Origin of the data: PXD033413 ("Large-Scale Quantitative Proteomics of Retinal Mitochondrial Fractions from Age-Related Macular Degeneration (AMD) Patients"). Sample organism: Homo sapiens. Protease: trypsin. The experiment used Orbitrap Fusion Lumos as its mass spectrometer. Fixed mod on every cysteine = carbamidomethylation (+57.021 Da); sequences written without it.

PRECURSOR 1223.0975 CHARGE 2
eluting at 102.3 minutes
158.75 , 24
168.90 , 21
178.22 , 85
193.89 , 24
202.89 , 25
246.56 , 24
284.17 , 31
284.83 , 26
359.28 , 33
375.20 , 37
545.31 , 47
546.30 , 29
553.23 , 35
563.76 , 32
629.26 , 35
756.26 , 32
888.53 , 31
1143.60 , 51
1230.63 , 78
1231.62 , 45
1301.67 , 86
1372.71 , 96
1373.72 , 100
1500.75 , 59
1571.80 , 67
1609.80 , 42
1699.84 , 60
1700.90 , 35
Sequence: ELQEM[+15.9949]VQAQAASGEELAVAVAER
Confidence: very likely
PTMs: oxidation on M5
Formula: C101H169N29O39S
Share of listed intensity explained: 56%
Backbone bonds with an ion: 9 of 22
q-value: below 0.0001
Protein match: Retinaldehyde-binding protein 1 (RLBP1, P12271)
Species: Homo sapiens
Order not shown by the fragments: E1-V6, G13-V18, A19-V20, A21-R23
Peak annotations: 375.20 -> y3, 545.31 -> y5, 629.26 -> b5-H2O, 1143.60 -> y11, 1230.63 -> y12, 1301.67 -> y13, 1372.71 -> y14, 1373.72 -> y14 isotope, 1500.75 -> y15, 1571.80 -> y16, 1699.84 -> y17